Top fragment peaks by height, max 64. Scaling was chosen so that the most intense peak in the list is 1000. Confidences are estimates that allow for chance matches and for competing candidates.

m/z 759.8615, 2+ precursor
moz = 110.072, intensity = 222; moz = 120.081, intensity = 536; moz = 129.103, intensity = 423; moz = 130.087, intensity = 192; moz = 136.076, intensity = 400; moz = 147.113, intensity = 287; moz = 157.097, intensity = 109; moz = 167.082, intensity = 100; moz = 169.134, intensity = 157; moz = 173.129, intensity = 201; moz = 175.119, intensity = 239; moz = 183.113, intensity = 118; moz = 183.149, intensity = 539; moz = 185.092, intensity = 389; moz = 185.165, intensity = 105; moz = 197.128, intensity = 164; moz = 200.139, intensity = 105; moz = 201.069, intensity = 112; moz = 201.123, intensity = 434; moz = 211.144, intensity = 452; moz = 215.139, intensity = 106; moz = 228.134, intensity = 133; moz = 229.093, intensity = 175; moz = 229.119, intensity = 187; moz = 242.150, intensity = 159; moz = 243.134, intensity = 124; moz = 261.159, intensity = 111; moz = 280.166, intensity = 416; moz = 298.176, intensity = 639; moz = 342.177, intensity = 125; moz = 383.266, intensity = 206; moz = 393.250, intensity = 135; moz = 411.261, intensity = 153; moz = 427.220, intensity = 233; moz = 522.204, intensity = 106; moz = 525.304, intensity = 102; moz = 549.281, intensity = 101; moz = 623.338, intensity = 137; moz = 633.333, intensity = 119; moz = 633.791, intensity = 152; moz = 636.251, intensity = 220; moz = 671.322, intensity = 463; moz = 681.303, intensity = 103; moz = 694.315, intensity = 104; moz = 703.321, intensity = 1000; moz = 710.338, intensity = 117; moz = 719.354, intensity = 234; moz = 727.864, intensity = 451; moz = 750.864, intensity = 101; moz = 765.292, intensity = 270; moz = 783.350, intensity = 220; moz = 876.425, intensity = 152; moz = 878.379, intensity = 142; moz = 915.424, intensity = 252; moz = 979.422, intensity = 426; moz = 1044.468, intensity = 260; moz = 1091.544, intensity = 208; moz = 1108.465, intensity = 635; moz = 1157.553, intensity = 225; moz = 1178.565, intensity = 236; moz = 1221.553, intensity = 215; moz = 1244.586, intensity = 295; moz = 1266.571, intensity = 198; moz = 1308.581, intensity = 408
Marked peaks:
| m/z | ion |
|---|---|
| 129.103 | y1-18 |
| 130.087 | y1-17 |
| 147.113 | y1 |
| 157.097 | PS-28 internal |
| 167.082 | PS-18 internal |
| 173.129 | SI-28 internal |
| 183.113 | SI-18 internal |
| 183.149 | a2 |
| 185.092 | PS internal |
| 197.128 | TI-18 internal |
| 201.123 | SI internal |
| 211.144 | b2 |
| 215.139 | TI internal |
| 243.134 | IE internal |
| 280.166 | b3-18 |
| 298.176 | b3 |
| 383.266 | a4 |
| 393.250 | b4-18 |
| 411.261 | b4 |
| 427.220 | PSIE internal |
| 522.204 | y3 |
| 623.338 | b6-18 |
| 636.251 | y4 |
| 671.322 | y11-64^2 |
| 694.315 | y11-18^2 |
| 703.321 | y11^2 |
| 727.864 | precursor-64^2 |
| 750.864 | precursor-18^2 |
| 765.292 | y5 |
| 878.379 | y6 |
| 915.424 | y7-64 |
| 979.422 | y7 |
| 1044.468 | y8-64 |
| 1108.465 | y8 |
| 1157.553 | y9-64 |
| 1221.553 | y9 |
| 1244.586 | y10-64 |
| 1308.581 | y10 |
Best hit: LPSIETIENC(nem)M(ox)K
Confidence: very strong, 99%
Other possibilities: none
Elemental formula: C64H107N15O23S2
Calculated mass: 1517.7106 Da
Precursor error: -1.4 ppm
Intensity explained: 70%
Cleavages seen: 10 of 11
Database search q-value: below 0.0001
Source protein: RE14391p (Sec63, Q9VS57)

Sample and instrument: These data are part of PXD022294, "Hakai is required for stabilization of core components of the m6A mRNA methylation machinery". The sample was taken from Drosophila melanogaster. Experimental condition: strain: S2R+; material: cells; genotype: control knockdown (lacZ dsRNA). The proteins had been digested by trypsin. Instrument: Q Exactive Plus; fragmentation: HCD.